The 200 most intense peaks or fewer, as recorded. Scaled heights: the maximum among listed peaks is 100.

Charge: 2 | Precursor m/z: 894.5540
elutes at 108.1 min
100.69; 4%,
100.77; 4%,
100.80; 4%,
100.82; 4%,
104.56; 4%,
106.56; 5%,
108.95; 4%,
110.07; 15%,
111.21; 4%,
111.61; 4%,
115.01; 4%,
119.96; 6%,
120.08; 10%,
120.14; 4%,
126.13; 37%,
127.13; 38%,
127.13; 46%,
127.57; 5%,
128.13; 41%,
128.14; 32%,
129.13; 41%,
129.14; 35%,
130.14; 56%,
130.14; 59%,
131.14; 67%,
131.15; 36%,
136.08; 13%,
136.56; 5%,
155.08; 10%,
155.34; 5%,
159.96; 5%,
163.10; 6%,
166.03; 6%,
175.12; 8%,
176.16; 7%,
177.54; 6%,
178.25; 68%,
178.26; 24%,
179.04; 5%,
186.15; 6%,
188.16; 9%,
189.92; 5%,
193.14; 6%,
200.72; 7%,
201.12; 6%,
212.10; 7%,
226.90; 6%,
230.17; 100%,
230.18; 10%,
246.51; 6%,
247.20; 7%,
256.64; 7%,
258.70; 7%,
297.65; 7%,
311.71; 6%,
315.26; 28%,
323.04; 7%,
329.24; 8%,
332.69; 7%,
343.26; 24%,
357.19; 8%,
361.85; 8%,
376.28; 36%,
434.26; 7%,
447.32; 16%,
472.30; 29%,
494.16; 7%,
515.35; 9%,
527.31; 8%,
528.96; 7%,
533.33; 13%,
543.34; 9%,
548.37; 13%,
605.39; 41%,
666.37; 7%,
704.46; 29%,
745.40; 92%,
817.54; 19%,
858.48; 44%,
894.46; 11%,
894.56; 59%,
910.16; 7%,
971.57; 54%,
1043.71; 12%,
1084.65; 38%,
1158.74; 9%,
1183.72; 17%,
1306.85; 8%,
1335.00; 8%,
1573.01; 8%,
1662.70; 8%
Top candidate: [TMT6plex]-IEASDILLVGTAK[TMT6plex] (prob. 0.99)
PTMs: a TMT 6/10/11-plex tag on the N-terminus and a TMT 6/10/11-plex tag on K13; Share of listed intensity explained: 70%; Cleavages seen: 12 of 12; From protein: Dihydropteroate synthase (Dhaf_0151, B8FZD6); Precursor neutral mass: 1787.093 Da; Order taken from the database: none
Peak labels: y1 = 376.28 | y2 = 447.32 | y3 = 548.37 | y4 = 605.39 | y5 = 704.46 | y6 = 817.54 | y8 = 1043.71 | y9 = 1158.74 | b1 = 343.26 | b2 = 472.30 | b3 = 543.34 | b5 = 745.40 | b6 = 858.48 | b7 = 971.57 | b8 = 1084.65 | b9 = 1183.72 | a1 = 315.26 | a3 = 515.35 | p^2+ = 894.56 | intact tag = 230.17 | reporter = 126.13 | reporter = 127.13 | reporter = 127.13 | reporter = 128.13 | reporter = 128.14 | reporter = 129.13 | reporter = 129.14 | reporter = 130.14 | reporter = 130.14 | reporter = 131.14 | reporter = 131.15

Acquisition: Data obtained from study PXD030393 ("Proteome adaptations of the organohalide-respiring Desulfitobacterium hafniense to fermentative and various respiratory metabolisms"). Origin (species): Desulfitobacterium hafniense DCB-2. The sample: strain: DCB-2; material: cells; extract: OFF-Gel peptide fraction; fraction: 02. Protease used: trypsin. Acquisition: HCD on Orbitrap Fusion Lumos.